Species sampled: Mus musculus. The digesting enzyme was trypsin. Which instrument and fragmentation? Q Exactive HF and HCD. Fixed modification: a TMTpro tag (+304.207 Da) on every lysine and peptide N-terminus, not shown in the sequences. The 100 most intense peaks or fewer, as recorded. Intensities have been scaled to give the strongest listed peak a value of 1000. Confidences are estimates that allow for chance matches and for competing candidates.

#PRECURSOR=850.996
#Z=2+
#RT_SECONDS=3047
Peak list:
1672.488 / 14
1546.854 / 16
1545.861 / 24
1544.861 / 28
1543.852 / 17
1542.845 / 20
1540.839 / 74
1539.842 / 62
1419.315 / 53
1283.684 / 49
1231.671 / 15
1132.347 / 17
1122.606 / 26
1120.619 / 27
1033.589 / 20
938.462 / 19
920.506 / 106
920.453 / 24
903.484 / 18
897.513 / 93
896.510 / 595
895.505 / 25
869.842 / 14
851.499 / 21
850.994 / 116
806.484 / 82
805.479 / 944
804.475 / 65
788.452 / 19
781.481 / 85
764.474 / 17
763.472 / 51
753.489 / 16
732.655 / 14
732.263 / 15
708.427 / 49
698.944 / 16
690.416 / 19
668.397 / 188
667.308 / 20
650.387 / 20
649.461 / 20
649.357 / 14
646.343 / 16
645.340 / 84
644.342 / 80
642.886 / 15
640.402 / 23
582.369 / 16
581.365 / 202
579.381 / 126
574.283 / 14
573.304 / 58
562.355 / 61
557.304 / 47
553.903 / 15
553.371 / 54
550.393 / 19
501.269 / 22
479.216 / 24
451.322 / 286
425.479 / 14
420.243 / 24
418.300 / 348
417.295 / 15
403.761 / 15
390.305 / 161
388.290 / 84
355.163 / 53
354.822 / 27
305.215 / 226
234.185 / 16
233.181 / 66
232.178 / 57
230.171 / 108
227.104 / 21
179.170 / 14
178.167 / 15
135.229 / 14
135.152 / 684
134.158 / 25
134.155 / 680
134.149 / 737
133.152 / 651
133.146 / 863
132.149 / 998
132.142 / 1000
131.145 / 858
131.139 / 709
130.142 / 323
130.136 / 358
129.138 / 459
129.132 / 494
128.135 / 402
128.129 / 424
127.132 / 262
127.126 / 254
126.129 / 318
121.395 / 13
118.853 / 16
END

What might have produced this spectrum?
{"LYSLDPEQK": "99%"}

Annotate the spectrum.
132.14 [reporter] | 132.15 [reporter] | 805.48 [y4] | 133.15 [reporter] | 131.15 [reporter] | 134.15 [reporter] | 131.14 [reporter] | 135.15 [reporter] | 134.16 [reporter] | 133.15 [reporter] | 896.51 [b5] | 129.13 [reporter] | 129.14 [reporter] | 128.13 [reporter] | 128.14 [reporter] | 130.14 [reporter] | 418.30 [b1] | 130.14 [reporter] | 126.13 [reporter] | 451.32 [y1] | 127.13 [reporter] | 127.13 [reporter] | 305.22 [cleaved tag] | 581.37 [b2] | 668.40 [b3] | 390.31 [a1] | 579.38 [y2] | 850.99 [precursor^2] | 920.51 [y5] | 897.51 [b5 iso1] | 781.48 [b4] | 806.48 [y4 iso1] | 562.36 [y2-NH3] | 553.37 [a2] | 355.16 [PEQ internal] | 763.47 [b4-H2O] | 708.43 [y3] | 1283.68 [y8] | 1120.62 [y7] | 1122.61 [b7] | 134.16 [reporter] | 479.22 [YSLD internal] | 640.40 [a3] | 227.10 [PE internal] | 851.50 [precursor^2 iso1] | 650.39 [b3-H2O] | 1033.59 [y6] | 690.42 [y3-H2O] | 788.45 [y4-NH3] | 903.48 [y5-NH3] | 764.47 [b4-H2O iso1] | 582.37 [b2 iso1] | 753.49 [a4]

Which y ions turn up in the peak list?
y1, y2, y3, y4, y5, y6, y7 and y8.

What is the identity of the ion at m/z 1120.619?
The peak at m/z 1120.619 is assigned to y7, which represents the last 7 residues (SLDPEQK), charge 1+.

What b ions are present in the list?
b1, b2, b3, b4, b5 and b7.

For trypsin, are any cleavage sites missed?
Missed cleavages: none.